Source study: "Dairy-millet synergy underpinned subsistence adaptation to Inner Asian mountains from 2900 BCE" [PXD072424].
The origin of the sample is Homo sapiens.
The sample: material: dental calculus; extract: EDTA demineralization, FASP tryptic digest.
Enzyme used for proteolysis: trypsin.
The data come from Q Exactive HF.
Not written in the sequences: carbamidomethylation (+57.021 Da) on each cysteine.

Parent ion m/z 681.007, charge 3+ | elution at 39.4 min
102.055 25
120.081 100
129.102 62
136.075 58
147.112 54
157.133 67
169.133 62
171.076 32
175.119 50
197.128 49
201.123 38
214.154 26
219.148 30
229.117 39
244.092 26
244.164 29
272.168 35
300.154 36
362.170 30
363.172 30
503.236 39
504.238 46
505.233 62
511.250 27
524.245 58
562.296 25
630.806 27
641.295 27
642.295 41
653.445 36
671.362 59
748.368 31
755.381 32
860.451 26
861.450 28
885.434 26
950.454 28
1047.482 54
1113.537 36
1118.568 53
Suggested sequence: AIPVAQDLNAPSDWDSRGK at M+1
ID confidence: 20%
Next best: AIPVAQDLN[Deamidated]APSDWDSRGK [20%]; AIPVAQ[Deamidated]DLNAPSDWDSRGK [15%]; another sequence or form [45%]
Peak assignments for the first candidate:
102.055 25 none
120.081 100 none
129.102 62 y1-H2O
136.075 58 none
147.112 54 y1
157.133 67 a2
169.133 62 none
171.076 32 none
175.119 50 none
197.128 49 none
201.123 38 none
214.154 26 none
219.148 30 none
229.117 39 none
244.092 26 none
244.164 29 none
272.168 35 none
300.154 36 none
362.170 30 none
363.172 30 none
503.236 39 none
504.238 46 none
505.233 62 none
511.250 27 none
524.245 58 y9^2+
562.296 25 y5
630.806 27 none
641.295 27 none
642.295 41 none
653.445 36 none
671.362 59 none
748.368 31 y6
755.381 32 none
860.451 26 none
861.450 28 none
885.434 26 none
950.454 28 none
1047.482 54 y9
1113.537 36 none
1118.568 53 none